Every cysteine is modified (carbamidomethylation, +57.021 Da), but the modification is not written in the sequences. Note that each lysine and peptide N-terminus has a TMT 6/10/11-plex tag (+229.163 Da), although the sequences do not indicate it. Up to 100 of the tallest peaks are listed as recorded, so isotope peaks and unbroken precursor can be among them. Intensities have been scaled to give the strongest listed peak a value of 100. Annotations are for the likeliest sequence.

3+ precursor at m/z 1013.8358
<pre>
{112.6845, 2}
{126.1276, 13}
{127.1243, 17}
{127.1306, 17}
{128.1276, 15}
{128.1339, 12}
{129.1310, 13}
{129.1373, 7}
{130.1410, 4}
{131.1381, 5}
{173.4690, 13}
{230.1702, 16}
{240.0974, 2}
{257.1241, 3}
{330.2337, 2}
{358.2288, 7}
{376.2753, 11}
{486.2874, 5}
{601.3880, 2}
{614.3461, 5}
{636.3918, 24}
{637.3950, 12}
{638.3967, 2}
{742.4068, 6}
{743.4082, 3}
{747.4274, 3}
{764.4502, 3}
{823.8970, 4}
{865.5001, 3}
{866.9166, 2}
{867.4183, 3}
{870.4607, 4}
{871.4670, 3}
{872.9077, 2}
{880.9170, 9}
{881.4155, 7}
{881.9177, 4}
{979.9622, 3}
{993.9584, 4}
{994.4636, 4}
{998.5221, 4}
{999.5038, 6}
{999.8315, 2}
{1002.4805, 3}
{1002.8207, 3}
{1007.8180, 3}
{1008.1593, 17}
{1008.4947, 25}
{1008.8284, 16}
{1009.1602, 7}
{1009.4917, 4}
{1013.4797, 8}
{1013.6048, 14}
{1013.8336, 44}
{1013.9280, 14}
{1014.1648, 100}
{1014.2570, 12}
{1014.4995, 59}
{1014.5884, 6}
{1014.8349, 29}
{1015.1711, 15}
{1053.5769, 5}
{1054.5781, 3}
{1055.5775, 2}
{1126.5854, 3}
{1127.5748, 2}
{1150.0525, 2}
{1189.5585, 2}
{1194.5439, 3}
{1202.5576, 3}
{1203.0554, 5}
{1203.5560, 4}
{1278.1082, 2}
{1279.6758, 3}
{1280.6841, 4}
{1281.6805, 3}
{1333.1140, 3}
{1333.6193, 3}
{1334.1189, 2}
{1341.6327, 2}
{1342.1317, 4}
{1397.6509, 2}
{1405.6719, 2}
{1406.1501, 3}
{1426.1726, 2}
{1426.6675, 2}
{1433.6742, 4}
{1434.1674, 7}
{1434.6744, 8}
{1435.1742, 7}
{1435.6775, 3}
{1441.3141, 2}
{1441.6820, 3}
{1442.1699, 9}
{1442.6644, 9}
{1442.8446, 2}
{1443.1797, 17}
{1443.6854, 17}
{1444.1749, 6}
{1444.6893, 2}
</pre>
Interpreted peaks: none made
Call: unidentified
Neutral mass: 3038.486 Da

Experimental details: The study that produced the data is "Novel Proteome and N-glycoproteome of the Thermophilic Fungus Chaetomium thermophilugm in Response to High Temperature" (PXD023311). Source species: Thermochaetoides thermophila. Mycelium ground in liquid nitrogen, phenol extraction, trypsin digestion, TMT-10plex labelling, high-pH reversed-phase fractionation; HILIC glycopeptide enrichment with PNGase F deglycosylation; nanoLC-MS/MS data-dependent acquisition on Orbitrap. The sample: strain: CGMCC 3.17990; material: mycelium; medium: CCM medium; time: 3 days growth; temperature: 30, 50 and 55 °C mixed in one TMT set; fraction: 4. Proteolytic enzyme: trypsin. Spectra were acquired by HCD fragmentation; the instrument was Q Exactive Plus.